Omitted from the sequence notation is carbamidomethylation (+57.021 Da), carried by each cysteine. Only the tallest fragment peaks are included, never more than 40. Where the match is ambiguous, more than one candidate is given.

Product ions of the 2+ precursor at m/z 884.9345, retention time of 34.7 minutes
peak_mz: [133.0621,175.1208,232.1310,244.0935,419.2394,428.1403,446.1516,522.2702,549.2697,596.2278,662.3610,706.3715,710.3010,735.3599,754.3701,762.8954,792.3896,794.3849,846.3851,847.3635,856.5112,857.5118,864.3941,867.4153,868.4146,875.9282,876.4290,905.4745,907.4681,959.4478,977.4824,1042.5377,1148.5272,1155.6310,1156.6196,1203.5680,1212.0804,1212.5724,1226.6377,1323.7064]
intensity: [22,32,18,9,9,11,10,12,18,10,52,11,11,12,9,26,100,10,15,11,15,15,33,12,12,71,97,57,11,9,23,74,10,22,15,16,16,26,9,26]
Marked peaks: 175.1208 is y1, 428.1403 is b4-18, 446.1516 is b4, 549.2697 is y5, 596.2278 is b6-18, 662.3610 is y13^2+, 710.3010 is b7-17, 735.3599 is y7, 754.3701 is y15-17^2+, 762.8954 is y15^2+, 792.3896 is y8, 846.3851 is b8-18, 847.3635 is b8-17, 864.3941 is b8, 875.9282 is p-18^2+, 876.4290 is p-17^2+, 905.4745 is y9, 959.4478 is b9-18, 977.4824 is b9, 1042.5377 is y10, 1155.6310 is y11, 1203.5680 is b12-17, 1226.6377 is y12, 1323.7064 is y13
Proposed peptide: EN[+0.9840]NSPALHIGSVSATDR
Probability: 85%
Runners-up: ENN[+0.9840]SPALHIGSVSATDR (confidence 10%)
Modifications: deamidation on N2 | Backbone bonds with an ion: 10 of 16 | Residues the ladder does not order: E1-N2, N3-S4, S11-V12, S13-D16

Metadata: organism=Homo sapiens. Cleaved with trypsin. The data were collected using HCD fragmentation.